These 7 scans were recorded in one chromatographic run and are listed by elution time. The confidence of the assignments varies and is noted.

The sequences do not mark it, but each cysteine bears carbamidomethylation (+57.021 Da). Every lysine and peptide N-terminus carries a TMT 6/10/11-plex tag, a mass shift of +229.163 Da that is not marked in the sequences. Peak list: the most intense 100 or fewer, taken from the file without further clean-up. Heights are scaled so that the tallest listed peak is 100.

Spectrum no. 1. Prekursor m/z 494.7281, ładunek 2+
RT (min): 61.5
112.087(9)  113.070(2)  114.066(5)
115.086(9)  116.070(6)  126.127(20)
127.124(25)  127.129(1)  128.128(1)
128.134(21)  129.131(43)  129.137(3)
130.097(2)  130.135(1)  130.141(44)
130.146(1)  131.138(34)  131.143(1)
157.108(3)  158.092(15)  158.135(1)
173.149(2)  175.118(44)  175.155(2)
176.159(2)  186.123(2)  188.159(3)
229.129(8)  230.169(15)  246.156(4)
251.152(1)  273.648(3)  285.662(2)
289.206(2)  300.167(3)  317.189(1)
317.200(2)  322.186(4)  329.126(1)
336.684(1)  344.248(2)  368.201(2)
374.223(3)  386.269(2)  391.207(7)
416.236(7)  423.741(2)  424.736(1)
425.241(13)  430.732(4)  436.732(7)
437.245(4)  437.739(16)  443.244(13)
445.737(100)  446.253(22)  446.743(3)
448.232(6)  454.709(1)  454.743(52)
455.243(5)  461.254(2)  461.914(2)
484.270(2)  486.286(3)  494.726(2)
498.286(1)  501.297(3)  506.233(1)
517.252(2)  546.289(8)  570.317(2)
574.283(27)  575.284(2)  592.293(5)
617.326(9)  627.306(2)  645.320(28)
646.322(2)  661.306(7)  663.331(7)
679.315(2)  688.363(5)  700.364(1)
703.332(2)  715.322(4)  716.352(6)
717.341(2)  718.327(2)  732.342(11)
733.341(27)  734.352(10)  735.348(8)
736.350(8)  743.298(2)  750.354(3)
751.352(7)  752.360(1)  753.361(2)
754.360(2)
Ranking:
  SGS(+79.97)MAAR - 0.98
Peak assignments:
175.12 y1
246.16 y2
317.19 y3
448.23 y4
317.20 b1
374.22 b2
743.30 b5
157.11 y1-H2O
158.09 y1-NH3
229.13 y2-NH3
300.17 y3-NH3
517.25 y5-H3PO4
443.24 b3-H3PO4
574.28 b4-H3PO4
645.32 b5-H3PO4
716.35 b6-H3PO4
289.21 a1
445.74 p-H3PO4++
494.73 p++
112.09 imm(R-NH3)
230.17 whole tag
126.13 tag reporter
127.12 tag reporter
127.13 tag reporter
128.13 tag reporter
128.13 tag reporter
129.13 tag reporter
129.14 tag reporter
130.14 tag reporter
130.14 tag reporter
130.15 tag reporter
131.14 tag reporter
131.14 tag reporter
575.28 b4-H3PO4 isotope
646.32 b5-H3PO4 isotope

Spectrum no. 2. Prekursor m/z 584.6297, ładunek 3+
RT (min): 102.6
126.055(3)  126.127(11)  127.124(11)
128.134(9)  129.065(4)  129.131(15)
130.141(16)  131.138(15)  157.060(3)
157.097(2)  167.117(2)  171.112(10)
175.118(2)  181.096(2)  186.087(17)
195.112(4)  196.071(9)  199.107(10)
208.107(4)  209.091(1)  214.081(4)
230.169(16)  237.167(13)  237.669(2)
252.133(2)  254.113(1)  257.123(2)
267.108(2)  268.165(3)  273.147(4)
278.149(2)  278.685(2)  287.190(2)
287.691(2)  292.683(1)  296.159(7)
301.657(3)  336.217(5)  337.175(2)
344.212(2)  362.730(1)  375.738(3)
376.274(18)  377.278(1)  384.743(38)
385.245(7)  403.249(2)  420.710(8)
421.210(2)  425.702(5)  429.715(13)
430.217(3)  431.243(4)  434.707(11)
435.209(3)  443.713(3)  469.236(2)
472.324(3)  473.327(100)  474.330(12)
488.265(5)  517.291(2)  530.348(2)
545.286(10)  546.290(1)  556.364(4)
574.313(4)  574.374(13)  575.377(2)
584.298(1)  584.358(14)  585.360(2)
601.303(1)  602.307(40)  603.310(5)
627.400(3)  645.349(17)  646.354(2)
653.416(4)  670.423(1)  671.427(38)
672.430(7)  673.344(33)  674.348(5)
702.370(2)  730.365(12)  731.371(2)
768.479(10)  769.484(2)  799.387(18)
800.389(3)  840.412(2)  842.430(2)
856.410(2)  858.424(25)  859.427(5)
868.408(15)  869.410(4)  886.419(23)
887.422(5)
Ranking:
  GGSGGGAGS(+79.97)SPPTPK - 0.80
  GGSGGGAGSS(+79.97)PPTPK - 0.20
Peak assignments, assuming the first:
376.27 y1
473.33 y2
237.17 y2++
574.37 y3
671.43 y4
336.22 y4++
768.48 y5
384.74 y5++
287.19 b1
344.21 b2
431.24 b3
488.27 b4
545.29 b5
602.31 b6
673.34 b7
730.37 b8
556.36 y3-H2O
278.69 y3-H2O++
653.42 y4-H2O
375.74 y5-H2O++
799.39 b9-H3PO4
886.42 b10-H3PO4
403.25 a3
517.29 a5
574.31 a6
645.35 a7
702.37 a8
129.07 int GA
167.12 int PP-CO
171.11 int PT-CO
181.10 int PT-H2O
186.09 int GGA
195.11 int PP
199.11 int PT
278.15 int PPT-H2O
296.16 int PPT
230.17 whole tag
126.13 tag reporter
127.12 tag reporter
128.13 tag reporter
129.13 tag reporter
130.14 tag reporter
131.14 tag reporter
237.67 y2++ isotope
377.28 y1 isotope
385.25 y5++ isotope
474.33 y2 isotope
546.29 b5 isotope
575.38 y3 isotope
603.31 b6 isotope
646.35 a7 isotope
672.43 y4 isotope
674.35 b7 isotope
731.37 b8 isotope
769.48 y5 isotope
800.39 b9-H3PO4 isotope
887.42 b10-H3PO4 isotope

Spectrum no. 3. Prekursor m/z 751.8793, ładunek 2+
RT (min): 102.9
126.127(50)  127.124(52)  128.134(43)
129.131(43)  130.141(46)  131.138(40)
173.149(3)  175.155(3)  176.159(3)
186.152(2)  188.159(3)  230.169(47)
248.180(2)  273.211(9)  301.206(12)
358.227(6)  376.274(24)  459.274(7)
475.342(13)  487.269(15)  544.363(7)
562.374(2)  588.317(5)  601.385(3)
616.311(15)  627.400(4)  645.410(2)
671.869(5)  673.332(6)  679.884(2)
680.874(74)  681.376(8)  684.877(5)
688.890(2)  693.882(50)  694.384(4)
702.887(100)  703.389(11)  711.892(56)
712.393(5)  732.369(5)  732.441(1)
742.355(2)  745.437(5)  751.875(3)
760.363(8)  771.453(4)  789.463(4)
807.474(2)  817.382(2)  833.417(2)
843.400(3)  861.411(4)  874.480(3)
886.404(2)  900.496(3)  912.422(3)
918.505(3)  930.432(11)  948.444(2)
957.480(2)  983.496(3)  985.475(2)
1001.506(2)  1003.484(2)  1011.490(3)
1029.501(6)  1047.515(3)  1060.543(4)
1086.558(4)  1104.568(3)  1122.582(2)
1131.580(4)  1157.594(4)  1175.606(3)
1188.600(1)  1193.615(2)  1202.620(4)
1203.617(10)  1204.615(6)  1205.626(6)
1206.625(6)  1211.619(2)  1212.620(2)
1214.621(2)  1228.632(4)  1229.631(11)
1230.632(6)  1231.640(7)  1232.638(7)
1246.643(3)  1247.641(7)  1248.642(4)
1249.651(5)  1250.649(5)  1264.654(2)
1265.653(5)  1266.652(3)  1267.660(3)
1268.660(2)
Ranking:
  AGEEGSTS(+79.97)VK - 0.90
  AGEEGST(+79.97)SVK - 0.05
Peak assignments, assuming the first:
376.27 y1
475.34 y2
301.21 b1
358.23 b2
487.27 b3
616.31 b4
673.33 b5
760.36 b6
861.41 b7
544.36 y3-H3PO4
645.41 y4-H3PO4
732.44 y5-H3PO4
789.46 y6-H3PO4
918.51 y7-H3PO4
1104.57 y9-H3PO4
742.36 b6-H2O
843.40 b7-H2O
930.43 b8-H3PO4
1029.50 b9-H3PO4
273.21 a1
459.27 a3
588.32 a4
732.37 a6
833.42 a7
702.89 p-H3PO4++
751.88 p++
230.17 whole tag
126.13 tag reporter
127.12 tag reporter
128.13 tag reporter
129.13 tag reporter
130.14 tag reporter
131.14 tag reporter
703.39 p-H3PO4++ isotope

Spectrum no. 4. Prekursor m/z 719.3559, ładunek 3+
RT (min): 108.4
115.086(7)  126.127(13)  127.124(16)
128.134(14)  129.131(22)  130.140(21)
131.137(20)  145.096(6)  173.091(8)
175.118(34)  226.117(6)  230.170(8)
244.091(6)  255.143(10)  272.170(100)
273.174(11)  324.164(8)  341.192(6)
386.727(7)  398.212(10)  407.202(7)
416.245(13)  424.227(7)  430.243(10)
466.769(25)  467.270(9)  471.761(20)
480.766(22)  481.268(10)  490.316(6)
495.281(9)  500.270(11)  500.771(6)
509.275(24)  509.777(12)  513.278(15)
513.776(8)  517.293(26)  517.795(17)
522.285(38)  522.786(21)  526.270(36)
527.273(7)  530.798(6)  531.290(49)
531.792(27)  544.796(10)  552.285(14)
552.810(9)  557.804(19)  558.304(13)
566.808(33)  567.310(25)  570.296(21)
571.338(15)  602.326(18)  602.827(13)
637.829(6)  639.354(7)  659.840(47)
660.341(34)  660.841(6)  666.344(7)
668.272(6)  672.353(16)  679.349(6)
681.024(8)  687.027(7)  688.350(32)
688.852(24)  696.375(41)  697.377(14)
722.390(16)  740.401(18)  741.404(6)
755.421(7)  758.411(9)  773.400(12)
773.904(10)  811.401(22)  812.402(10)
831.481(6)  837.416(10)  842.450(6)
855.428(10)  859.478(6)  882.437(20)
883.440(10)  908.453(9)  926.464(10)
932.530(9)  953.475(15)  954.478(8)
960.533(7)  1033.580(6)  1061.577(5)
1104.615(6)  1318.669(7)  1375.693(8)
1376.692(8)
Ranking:
  RTTPSSTTAADGLGATS(+79.97)PR - 0.98
Peak assignments:
175.12 y1
272.17 y2
668.27 y6
386.73 b5++
859.48 b6
430.24 b6++
960.53 b7
480.77 b7++
1061.58 b8
531.29 b8++
566.81 b9++
602.33 b10++
1318.67 b11
659.84 b11++
1375.69 b12
688.35 b12++
773.40 b14++
255.14 y2-NH3
341.19 y3-H3PO4
513.28 y5-H3PO4
570.30 y6-H3PO4
740.40 y8-H3PO4
855.43 y9-H3PO4
926.46 y10-H3PO4
571.34 b3-NH3
755.42 b5-NH3
842.45 b6-NH3
471.76 b7-H2O++
522.29 b8-H2O++
557.80 b9-H2O++
679.35 b12-H2O++
831.48 a6
932.53 a7
1033.58 a8
145.10 int TA-CO
173.09 int TA
244.09 int ADG
230.17 whole tag
126.13 tag reporter
127.12 tag reporter
128.13 tag reporter
129.13 tag reporter
130.14 tag reporter
131.14 tag reporter
273.17 y2 isotope
481.27 b7++ isotope
522.79 b8-H2O++ isotope
531.79 b8++ isotope
558.30 b9-H2O++ isotope
567.31 b9++ isotope
602.83 b10++ isotope
660.34 b11++ isotope
660.84 b11++ 2nd isotope
688.85 b12++ isotope
741.40 y8-H3PO4 isotope
773.90 b14++ isotope
1376.69 b12 isotope

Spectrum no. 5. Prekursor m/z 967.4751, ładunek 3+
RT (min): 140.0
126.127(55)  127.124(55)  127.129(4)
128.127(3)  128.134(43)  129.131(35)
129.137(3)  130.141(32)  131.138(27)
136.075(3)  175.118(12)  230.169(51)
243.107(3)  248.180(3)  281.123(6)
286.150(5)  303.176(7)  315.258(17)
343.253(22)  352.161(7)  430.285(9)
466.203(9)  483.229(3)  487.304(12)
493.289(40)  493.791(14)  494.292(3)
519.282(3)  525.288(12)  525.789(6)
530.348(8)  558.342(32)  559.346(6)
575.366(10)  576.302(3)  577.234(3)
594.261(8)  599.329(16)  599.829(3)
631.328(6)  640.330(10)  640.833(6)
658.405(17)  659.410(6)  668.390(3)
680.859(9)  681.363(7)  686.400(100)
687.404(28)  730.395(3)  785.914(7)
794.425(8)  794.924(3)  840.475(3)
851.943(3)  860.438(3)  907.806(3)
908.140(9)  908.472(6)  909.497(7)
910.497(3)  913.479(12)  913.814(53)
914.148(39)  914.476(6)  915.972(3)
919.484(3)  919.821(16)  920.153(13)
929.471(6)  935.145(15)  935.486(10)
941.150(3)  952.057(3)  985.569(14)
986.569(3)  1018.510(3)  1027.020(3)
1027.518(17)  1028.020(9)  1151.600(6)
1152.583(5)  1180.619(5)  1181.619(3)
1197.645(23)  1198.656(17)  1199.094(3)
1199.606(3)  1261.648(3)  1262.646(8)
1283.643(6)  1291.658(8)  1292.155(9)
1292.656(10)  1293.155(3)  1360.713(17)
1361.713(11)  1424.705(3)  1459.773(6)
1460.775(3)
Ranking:
  ISGAQPGS(+79.97)GANQVYPDKQNM(+15.99)QR - 0.99
Peak assignments:
175.12 y1
303.18 y2
525.29 y6++
1261.65 y8
631.33 y8++
1424.71 y9
343.25 b1
430.29 b2
487.30 b3
558.34 b4
686.40 b5
840.48 b7
286.15 y2-NH3
985.57 y6-CH4SO
493.29 y6-CH4SO++
1197.65 y8-CH4SO
599.33 y8-CH4SO++
1360.71 y9-CH4SO
1459.77 y10-CH4SO
668.39 b5-H2O
909.50 b8-H3PO4
1151.60 b11-H3PO4
315.26 a1
530.35 a4
658.41 a5
243.11 int GAN
136.08 imm(Y)
230.17 whole tag
126.13 tag reporter
127.12 tag reporter
127.13 tag reporter
128.13 tag reporter
128.13 tag reporter
129.13 tag reporter
129.14 tag reporter
130.14 tag reporter
131.14 tag reporter
493.79 y6-CH4SO++ isotope
494.29 y6-CH4SO++ 2nd isotope
525.79 y6++ isotope
559.35 b4 isotope
599.83 y8-CH4SO++ isotope
659.41 a5 isotope
687.40 b5 isotope
910.50 b8-H3PO4 isotope
986.57 y6-CH4SO isotope
1198.66 y8-CH4SO isotope
1361.71 y9-CH4SO isotope
1460.78 y10-CH4SO isotope

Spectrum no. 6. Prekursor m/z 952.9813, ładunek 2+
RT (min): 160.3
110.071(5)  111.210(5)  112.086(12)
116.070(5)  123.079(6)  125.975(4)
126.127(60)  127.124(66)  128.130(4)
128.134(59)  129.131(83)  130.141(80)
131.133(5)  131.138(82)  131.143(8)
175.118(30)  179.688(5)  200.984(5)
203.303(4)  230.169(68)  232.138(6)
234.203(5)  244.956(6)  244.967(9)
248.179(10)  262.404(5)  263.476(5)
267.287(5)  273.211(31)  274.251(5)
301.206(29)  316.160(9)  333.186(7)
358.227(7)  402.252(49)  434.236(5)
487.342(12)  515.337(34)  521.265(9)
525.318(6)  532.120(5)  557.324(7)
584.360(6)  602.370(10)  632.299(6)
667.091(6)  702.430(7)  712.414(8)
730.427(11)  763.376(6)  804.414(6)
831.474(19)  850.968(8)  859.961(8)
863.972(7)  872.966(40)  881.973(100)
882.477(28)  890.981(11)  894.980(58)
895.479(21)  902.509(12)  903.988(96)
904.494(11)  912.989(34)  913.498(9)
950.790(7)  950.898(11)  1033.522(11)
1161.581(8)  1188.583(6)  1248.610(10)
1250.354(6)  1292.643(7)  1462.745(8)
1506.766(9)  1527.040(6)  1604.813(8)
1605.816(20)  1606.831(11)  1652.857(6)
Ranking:
  ATLSQTATS(+79.97)LTSTTGR - 0.65
  ATLSQTATSLT(+79.97)STTGR - 0.25
  ATLSQTAT(+79.97)SLTSTTGR - 0.05
Peak assignments, assuming the first:
175.12 y1
232.14 y2
333.19 y3
434.24 y4
521.27 y5
301.21 b1
402.25 b2
515.34 b3
602.37 b4
730.43 b5
831.47 b6
902.51 b7
316.16 y3-NH3
804.41 y8-H3PO4
1292.64 y13-H3PO4
1506.77 y15-H3PO4
584.36 b4-H2O
712.41 b5-H2O
273.21 a1
487.34 a3
702.43 a5
903.99 p-H3PO4++
112.09 imm(R-NH3)
230.17 whole tag
126.13 tag reporter
127.12 tag reporter
128.13 tag reporter
128.13 tag reporter
129.13 tag reporter
130.14 tag reporter
131.13 tag reporter
131.14 tag reporter
131.14 tag reporter
904.49 p-H3PO4++ isotope

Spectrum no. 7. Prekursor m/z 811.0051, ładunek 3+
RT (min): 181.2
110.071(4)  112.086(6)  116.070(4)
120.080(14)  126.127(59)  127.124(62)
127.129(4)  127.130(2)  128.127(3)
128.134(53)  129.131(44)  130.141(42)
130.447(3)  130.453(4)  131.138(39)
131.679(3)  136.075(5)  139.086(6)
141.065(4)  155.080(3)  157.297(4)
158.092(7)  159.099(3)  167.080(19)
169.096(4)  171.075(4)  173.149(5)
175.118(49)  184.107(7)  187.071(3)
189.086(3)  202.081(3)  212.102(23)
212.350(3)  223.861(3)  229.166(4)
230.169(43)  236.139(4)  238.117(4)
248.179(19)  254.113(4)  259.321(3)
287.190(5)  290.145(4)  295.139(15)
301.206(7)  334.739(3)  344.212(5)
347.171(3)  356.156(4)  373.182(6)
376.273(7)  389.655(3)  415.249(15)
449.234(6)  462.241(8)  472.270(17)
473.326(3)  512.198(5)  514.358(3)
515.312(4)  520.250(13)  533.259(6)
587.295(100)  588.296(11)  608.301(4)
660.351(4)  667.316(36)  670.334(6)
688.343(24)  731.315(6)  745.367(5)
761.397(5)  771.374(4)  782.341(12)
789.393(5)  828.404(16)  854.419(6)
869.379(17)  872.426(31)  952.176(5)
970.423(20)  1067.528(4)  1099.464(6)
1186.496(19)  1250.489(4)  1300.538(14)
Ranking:
  GGAGDTTT(+79.97)PNSETSDFFM(+15.99)DR - 0.85
  GGAGDTTTPNSETS(+79.97)DFFM(+15.99)DR - 0.05
Peak assignments, assuming the first:
175.12 y1
290.15 y2
731.32 y5
1250.49 y10
287.19 b1
344.21 b2
415.25 b3
472.27 b4
587.30 b5
688.34 b6
789.39 b7
158.09 y1-NH3
373.18 y3-CH4SO
520.25 y4-CH4SO
667.32 y5-CH4SO
782.34 y6-CH4SO
869.38 y7-CH4SO
970.42 y8-CH4SO
1099.46 y9-CH4SO
1186.50 y10-CH4SO
1300.54 y11-CH4SO
670.33 b6-H2O
771.37 b7-H2O
872.43 b8-H3PO4
660.35 a6
761.40 a7
171.08 int TS-H2O
184.11 int PN-CO
189.09 int TS
202.08 int NS
212.10 int PN
112.09 imm(R-NH3)
120.08 imm(F)
230.17 whole tag
126.13 tag reporter
127.12 tag reporter
127.13 tag reporter
127.13 tag reporter
128.13 tag reporter
128.13 tag reporter
129.13 tag reporter
130.14 tag reporter
131.14 tag reporter
588.30 b5 isotope

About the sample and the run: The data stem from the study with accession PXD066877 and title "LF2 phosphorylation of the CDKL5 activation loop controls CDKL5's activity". Species: Chlamydomonas reinhardtii. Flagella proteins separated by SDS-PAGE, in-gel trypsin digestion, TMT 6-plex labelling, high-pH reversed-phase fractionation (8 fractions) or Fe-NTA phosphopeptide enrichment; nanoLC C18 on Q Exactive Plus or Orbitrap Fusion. Recorded for this sample: method: TMT 6-plex, Q Exactive Plus. Protease used: trypsin. Precursor fragmentation: HCD.